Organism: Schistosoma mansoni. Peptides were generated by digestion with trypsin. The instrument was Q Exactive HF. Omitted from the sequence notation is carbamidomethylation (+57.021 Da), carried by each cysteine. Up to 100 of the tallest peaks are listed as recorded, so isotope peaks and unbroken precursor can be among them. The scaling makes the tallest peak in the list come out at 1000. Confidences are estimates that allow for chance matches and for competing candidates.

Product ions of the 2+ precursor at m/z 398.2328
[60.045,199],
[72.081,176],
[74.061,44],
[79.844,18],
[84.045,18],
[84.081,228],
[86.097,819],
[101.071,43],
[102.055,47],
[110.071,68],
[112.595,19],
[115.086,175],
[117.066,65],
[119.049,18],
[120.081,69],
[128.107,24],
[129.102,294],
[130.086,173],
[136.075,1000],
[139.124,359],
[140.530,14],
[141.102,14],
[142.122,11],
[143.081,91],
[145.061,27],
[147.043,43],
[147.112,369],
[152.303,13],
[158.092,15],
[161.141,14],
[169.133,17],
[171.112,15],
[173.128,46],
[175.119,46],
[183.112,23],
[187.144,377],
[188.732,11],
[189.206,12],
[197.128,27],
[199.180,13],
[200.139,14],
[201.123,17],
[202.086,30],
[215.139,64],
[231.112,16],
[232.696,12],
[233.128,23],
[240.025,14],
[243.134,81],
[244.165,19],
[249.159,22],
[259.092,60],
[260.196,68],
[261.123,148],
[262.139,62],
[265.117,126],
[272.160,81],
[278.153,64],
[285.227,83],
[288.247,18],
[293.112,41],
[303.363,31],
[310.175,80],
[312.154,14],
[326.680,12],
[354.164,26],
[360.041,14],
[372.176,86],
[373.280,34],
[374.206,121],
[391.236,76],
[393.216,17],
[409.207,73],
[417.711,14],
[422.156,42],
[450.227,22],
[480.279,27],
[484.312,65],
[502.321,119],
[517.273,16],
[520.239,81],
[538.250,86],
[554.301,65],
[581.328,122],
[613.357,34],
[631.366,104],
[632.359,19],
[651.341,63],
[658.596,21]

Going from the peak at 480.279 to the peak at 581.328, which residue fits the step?
With a residue mass of 101.048, threonine (T) matches the gap of 101.049.

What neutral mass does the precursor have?
794.451 Da, i.e. (m/z − 1.00728) × 2.

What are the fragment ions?
74.06 [a1]; 84.08 [Imm-K-NH3]; 86.10 [Imm-L/I]; 129.10 [y1-H2O]; 130.09 [y1-NH3]; 136.08 [Imm-Y]; 147.11 [y1]; 171.11 [int(GL)]; 187.14 [a2]; 197.13 [b2-H2O]; 215.14 [b2]; 272.16 [int(ITG)]; 310.18 [y2]; 480.28 [y4]; 581.33 [y5]

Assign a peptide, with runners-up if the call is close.
  TITGLYK (0.85)

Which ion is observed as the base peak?
mz=136.075; ion=Imm-Y; description=the immonium ion of tyrosine

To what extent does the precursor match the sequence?
The computed m/z is 398.2342; the error is therefore -3.5 ppm.